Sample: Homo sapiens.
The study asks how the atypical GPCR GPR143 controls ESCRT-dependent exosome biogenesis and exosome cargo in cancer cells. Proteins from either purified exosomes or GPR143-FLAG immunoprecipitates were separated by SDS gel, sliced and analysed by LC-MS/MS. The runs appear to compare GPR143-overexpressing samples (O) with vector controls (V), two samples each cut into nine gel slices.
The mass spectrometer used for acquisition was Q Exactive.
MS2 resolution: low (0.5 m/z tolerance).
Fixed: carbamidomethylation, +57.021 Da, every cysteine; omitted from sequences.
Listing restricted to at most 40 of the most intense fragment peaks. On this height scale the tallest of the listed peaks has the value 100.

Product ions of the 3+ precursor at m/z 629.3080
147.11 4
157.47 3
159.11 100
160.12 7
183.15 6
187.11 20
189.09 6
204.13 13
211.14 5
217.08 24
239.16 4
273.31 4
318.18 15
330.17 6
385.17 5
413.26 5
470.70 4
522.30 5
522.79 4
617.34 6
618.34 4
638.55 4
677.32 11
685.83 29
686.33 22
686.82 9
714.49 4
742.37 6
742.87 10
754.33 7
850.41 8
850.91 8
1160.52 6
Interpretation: unknown